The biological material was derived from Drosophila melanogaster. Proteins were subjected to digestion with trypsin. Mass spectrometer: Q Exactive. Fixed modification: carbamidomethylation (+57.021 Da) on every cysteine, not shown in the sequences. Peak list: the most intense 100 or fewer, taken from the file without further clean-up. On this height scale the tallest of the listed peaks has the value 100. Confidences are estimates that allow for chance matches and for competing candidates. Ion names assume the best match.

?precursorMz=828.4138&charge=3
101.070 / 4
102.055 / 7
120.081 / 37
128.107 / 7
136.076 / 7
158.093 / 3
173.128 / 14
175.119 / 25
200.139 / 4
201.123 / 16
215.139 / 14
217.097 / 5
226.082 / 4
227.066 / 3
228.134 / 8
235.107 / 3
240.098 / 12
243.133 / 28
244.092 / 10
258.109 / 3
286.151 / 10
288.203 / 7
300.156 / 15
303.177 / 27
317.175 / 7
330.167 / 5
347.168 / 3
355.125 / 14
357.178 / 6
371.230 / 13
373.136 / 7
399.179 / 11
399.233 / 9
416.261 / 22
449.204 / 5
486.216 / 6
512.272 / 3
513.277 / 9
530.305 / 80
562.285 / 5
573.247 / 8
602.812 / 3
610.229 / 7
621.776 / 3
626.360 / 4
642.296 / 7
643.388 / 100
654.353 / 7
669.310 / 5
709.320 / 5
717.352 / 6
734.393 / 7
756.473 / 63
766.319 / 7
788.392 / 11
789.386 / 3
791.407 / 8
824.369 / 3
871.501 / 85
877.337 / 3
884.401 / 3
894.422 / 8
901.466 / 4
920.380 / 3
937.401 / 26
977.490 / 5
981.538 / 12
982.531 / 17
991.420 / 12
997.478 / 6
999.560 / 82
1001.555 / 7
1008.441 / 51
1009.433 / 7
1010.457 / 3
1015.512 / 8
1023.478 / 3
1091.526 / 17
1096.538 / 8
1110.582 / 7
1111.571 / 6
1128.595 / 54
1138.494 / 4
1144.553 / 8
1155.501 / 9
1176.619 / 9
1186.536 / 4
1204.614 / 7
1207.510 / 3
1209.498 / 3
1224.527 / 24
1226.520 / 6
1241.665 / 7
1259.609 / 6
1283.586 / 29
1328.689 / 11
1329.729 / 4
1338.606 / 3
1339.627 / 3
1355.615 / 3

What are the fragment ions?
643.39 y5 | 871.50 y7 | 999.56 y8 | 530.31 y4 | 756.47 y6 | 1128.60 y9 | 1008.44 b9 | 120.08 imm(F) | 243.13 b2 | 303.18 y2 | 937.40 b8 | 175.12 y1 | 1224.53 b11-H2O | 416.26 y3 | 982.53 y8-NH3 | 201.12 SL internal | 300.16 b3 | 173.13 SL-CO internal | 355.13 EQD-H2O internal | 215.14 a2 | 981.54 y8-H2O | 991.42 b9-NH3 | 240.10 EQ-H2O internal | 286.15 y2-NH3 | 244.09 QD internal | 1155.50 b10 | 513.28 y4-NH3 | 399.23 y3-NH3 | 228.13 LN internal | 1110.58 y9-H2O | 373.14 EQD internal | 102.06 imm(E) | 136.08 imm(Y) | 1241.67 y10 | 1111.57 y9-NH3 | 486.22 LEQD internal | 357.18 QDI internal | 449.20 EGVY internal | 562.29 b5 | 217.10 FS-H2O internal | 330.17 SLE internal | 709.32 b6 | 101.07 imm(Q) | 1138.49 b10-NH3 | 200.14 LN-CO internal | 626.36 y5-NH3 | 1338.61 b12-NH3 | 258.11 EQ internal | 920.38 b8-NH3 | 1355.62 b12 | 235.11 FS internal | 158.09 y1-NH3

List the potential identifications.
IEGVYM(+15.99)NNAFSLEQDILNIQR
Posterior probability: 0.99

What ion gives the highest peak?
You are looking at y5 at m/z 643.388, which corresponds to the last 5 residues (LNIQR), charge 1+.

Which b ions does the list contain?
b2, b3, b5, b6, b8, b9, b10 and b12.